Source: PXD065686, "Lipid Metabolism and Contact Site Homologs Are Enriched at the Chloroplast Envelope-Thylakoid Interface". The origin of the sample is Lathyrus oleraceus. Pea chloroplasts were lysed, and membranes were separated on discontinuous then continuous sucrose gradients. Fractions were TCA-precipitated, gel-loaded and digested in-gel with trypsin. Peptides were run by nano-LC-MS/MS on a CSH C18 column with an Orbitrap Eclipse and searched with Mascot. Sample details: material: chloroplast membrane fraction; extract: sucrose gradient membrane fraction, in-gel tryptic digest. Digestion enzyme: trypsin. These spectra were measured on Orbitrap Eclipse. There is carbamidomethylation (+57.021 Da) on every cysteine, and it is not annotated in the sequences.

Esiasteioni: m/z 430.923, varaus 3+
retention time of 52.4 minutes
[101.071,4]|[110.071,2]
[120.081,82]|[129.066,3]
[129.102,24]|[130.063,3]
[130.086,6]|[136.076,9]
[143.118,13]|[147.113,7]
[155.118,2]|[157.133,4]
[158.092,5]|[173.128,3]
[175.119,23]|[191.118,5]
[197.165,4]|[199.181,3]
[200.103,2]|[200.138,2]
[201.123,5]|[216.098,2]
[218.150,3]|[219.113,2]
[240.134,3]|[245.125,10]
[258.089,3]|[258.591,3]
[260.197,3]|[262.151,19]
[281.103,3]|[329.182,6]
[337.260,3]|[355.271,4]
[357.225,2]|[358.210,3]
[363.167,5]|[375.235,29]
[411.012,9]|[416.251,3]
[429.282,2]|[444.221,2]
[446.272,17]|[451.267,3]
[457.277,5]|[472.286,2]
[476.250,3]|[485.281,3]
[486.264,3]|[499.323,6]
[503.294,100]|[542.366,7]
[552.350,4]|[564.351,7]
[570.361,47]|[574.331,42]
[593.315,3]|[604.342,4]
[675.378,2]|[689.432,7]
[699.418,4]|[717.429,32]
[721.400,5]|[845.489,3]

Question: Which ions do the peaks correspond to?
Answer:
- y1, 175.119
- y2, 262.151
- y3, 375.235
- y4, 446.272
- y5, 503.294
- y6, 574.331
- y7, 721.400
- b3, 355.271
- b5, 499.323
- b6, 570.361
- b7, 717.429
- b9, 845.489
- y1-17, 158.092
- y2-17, 245.125
- y3-18, 357.225
- y3-17, 358.210
- y5-18, 485.281
- y5-17, 486.264
- b3-18, 337.260
- b6-18, 552.350
- b7-18, 699.418
- a6, 542.366
- a7, 689.432
- internal GA-28, 101.071
- internal GA, 129.066
- internal IS-28, 173.128
- internal AF-28, 191.118
- internal AGA, 200.103
- internal IS, 201.123
- internal SGA, 216.098
- internal AF, 219.113
- internal ISGA, 329.182
- internal SGAF, 363.167
- F immonium, 120.081

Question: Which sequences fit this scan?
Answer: {"KLISGAFAGAISR": 0.99}

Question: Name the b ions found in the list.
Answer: b3, b5, b6, b7 and b9.